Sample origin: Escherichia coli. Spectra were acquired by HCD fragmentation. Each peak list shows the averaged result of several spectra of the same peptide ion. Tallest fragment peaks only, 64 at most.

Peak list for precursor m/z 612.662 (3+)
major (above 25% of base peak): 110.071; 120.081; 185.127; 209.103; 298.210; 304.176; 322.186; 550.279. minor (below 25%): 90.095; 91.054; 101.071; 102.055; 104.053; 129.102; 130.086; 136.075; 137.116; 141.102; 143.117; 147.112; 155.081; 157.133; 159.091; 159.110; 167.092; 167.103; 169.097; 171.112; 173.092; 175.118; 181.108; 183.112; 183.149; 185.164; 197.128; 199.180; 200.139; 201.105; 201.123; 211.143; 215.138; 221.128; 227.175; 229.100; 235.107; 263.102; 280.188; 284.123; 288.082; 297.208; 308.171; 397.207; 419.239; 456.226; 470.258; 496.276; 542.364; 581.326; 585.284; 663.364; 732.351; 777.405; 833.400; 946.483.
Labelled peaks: {"y1 +R[Label:13C(6)15N(4)]": 185.127, "y2 +I": 298.210, "y4 +GD": 470.258, "y5 +D": 585.284, "y6 +F": 732.351, "y7 +T": 833.400, "y8 +L": 946.483, "b2 +HA": 209.103, "b3 +L": 322.186, "b4 +P": 419.239, "b5 +M": 550.279, "b6 +I": 663.364, "b7 +N": 777.405, "b3-H2O": 304.176, "a2": 181.108, "internal LP-CO": 183.149, "internal LT-H2O": 197.128, "internal IL-CO": 199.180, "internal PM-CO": 201.105, "internal LP": 211.143, "internal LT": 215.138, "internal IL": 227.175, "internal PM": 229.100, "internal FD-CO": 235.107, "internal FD": 263.102, "internal DGD": 288.082, "internal PMIN": 456.226, "imm(M)": 104.053, "imm(H)": 110.071, "imm(F)": 120.081}
What it could be:
  HALPMINILTFDGDIR[Label:13C(6)15N(4)] 99%
Mods: a heavy SILAC label on R16; Calculated monoisotopic mass: 1834.9639 Da; Bond coverage: 13 of 15; Protein: Valine--tRNA ligase (valS, P07118); Residues: 293-308